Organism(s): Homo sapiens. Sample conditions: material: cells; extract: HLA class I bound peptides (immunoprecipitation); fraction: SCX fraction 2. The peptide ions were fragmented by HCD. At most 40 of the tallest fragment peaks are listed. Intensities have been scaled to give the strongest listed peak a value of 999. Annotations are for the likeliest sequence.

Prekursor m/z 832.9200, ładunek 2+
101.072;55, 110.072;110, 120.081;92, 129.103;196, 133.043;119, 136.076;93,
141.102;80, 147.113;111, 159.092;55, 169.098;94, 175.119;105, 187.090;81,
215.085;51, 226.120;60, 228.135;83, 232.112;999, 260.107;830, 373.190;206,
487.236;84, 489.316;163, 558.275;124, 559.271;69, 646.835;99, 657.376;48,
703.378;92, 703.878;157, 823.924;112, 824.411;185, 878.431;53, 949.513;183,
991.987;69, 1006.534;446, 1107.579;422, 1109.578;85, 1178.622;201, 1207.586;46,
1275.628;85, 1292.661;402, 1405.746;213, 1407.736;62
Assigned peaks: 147.113: y1 | 489.316: y4 | 949.513: y8 | 1006.534: y9 | 1107.579: y10 | 1178.622: y11 | 1292.661: y12 | 646.835: y12++ | 1405.746: y13 | 703.378: y13++ | 260.107: b2 | 373.190: b3 | 487.236: b4 | 558.275: b5 | 129.103: y1-H2O | 1275.628: y12-NH3 | 133.043: a1 | 232.112: a2 | 823.924: parent-H2O++ | 824.411: parent-NH3++ | 228.135: int IN | 120.081: imm F | 703.878: y13++ iso1
Shortlist:
1. C(cam)VINATGPFTDSVRK, probability 0.99
Mods: carbamidomethylation on C1 | Molecular formula: C71H117N21O23S | Theoretical neutral mass: 1663.8352 Da | Precursor error: -5.8 ppm | Share of listed intensity explained: 82% | Cleavages seen: 8 of 14 | Observed mass: 1663.825 Da | Order taken from the database: C1-V2, P8-D11, S12-R14